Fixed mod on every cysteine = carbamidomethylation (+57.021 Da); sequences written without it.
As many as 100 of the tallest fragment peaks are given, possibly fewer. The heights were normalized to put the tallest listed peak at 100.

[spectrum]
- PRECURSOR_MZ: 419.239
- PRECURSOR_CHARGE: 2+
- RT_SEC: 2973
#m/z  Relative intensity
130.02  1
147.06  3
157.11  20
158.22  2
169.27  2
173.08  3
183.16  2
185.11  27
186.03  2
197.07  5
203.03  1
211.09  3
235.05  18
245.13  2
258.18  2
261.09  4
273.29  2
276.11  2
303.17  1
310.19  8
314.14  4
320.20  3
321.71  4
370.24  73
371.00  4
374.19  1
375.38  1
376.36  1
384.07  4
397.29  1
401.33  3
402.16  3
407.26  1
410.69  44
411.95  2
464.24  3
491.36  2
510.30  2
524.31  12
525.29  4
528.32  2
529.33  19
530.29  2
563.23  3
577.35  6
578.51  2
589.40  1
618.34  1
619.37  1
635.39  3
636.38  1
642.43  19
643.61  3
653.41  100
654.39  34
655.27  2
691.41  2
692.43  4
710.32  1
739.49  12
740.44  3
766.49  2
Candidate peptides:
1. ALETLYK, 95%
Molecular formula: C39H64N8O12
Calculated mass: 836.4644 Da
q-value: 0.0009
Neutral mass: 836.463 Da
Order not shown by the fragments: T4-L5
Fragment matches:
- y5, 653.41
- precursor-H2O++, 410.69
- y5 isotope, 654.39
- b2, 185.11
- a2, 157.11
- y4, 524.31
- y2, 310.19
- y4 isotope, 525.29
- b3, 314.14
- y5-H2O, 635.39
- y1, 147.06
- b6, 691.41
- y6, 766.49

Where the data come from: organism=Thermaerobacillus caldiproteolyticus. Experimental condition: strain: 1A02591; material: culture supernatant (secretome); medium: casein medium (0.3% casein, 0.2% yeast extract, artificial seawater, pH 7.5); time: 12 h growth at 55°C; extract: TCA/acetone precipitated proteins, trypsin digest; genome: JAEILW000000000. Enzyme: trypsin. Tandem mass spectra were obtained on LTQ Orbitrap Elite by means of CID fragmentation. Low-resolution MS/MS; allow 0.5 m/z on fragment masses.